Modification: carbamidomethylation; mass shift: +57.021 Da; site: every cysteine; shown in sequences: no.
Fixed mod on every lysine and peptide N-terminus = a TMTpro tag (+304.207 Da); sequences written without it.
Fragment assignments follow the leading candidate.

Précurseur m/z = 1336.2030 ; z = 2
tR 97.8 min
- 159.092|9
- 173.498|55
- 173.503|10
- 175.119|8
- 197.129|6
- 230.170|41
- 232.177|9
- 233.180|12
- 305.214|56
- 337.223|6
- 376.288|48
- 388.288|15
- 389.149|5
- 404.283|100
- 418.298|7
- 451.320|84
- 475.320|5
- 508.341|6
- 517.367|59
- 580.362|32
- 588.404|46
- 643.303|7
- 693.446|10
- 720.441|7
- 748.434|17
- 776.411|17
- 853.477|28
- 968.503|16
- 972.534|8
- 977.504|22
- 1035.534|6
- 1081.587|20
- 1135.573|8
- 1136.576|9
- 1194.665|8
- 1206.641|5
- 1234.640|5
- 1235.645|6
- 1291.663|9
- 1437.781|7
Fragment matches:
mz,ion
404.283,b1
451.320,y1
517.367,b2
305.214,cleaved tag
376.288,a1
588.404,b3
580.362,y2
853.477,y4
977.504,b7
1081.587,y6
748.434,b4
968.503,y5
693.446,y3
1136.576,b9 iso1
1291.663,b11
159.092,immonium W
1135.573,b9
1194.665,y7
1437.781,y9
720.441,a4
1235.645,b10 iso1
1206.641,a10
1234.640,b10
389.149,int LDC
Leading candidate: VLACGGDGTVGWILDCIEK
Match probability: 0.99
Formula: C105[13C]14H193N25[15N]4O35S2
Explained intensity: 74%
Bonds covered: 15 of 18
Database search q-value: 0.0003
Neutral mass: 2670.391 Da
Stretches of unproven order: G5-D7, G8-T9

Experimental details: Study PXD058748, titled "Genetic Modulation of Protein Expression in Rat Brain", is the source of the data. The sample derives from Rattus norvegicus. Recorded for this sample: material: whole brain. Peptides were generated by digestion with trypsin. Tandem mass spectra were obtained on Orbitrap Fusion by means of HCD fragmentation.